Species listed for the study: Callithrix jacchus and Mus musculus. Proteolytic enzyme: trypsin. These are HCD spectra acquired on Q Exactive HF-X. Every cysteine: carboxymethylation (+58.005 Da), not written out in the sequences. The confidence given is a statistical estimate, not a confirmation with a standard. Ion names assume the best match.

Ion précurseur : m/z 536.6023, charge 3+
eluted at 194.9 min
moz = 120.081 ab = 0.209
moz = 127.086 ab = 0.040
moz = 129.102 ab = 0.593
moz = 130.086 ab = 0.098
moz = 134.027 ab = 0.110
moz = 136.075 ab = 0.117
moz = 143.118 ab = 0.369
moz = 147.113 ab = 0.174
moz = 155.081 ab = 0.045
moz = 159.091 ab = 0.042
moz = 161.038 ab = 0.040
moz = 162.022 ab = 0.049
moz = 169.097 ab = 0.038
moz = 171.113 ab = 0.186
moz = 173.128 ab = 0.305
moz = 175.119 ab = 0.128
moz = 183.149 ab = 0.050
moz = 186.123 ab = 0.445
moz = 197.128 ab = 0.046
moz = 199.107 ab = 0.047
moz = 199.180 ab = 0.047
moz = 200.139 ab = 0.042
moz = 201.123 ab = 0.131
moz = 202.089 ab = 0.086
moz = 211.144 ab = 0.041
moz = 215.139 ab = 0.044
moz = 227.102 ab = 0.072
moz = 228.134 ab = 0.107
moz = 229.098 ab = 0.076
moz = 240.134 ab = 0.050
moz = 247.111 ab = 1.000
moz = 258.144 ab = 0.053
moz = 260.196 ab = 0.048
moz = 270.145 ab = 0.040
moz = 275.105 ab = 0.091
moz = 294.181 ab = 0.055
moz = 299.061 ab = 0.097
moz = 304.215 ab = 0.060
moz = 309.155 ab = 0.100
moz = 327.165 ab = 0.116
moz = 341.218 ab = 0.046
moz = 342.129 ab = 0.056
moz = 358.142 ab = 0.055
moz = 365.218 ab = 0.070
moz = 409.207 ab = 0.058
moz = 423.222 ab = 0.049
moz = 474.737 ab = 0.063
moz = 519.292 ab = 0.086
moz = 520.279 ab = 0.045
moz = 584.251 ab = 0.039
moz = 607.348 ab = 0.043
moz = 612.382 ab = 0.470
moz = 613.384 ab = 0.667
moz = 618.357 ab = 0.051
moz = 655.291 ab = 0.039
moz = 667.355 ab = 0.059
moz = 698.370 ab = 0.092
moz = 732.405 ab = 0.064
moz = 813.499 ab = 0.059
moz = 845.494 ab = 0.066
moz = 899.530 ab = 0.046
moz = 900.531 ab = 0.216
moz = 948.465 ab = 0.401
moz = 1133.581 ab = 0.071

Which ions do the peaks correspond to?
| m/z | ion |
|---|---|
| 147.11 | y1 |
| 294.18 | y2 |
| 365.22 | y3 |
| 607.35 | y5 |
| 948.47 | y8 |
| 474.74 | y8²⁺ |
| 1133.58 | y10 |
| 667.36 | y12²⁺ |
| 275.11 | b2 |
| 129.10 | y1-H2O |
| 130.09 | y1-NH3 |
| 358.14 | b3-H2O |
| 134.03 | a1 |
| 247.11 | a2 |
| 240.13 | int(TVG-H2O) |
| 258.14 | int(TVG) |
| 342.13 | int(PED) |
| 655.29 | int(PEDIEA) |
| 120.08 | imm F |

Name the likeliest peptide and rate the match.
CITVGKPEDIEAFK
Probability correct: 99%

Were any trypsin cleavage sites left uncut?
None were missed.

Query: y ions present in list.
y1, y2, y3, y5, y8, y10 and y12.

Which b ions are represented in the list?
b2.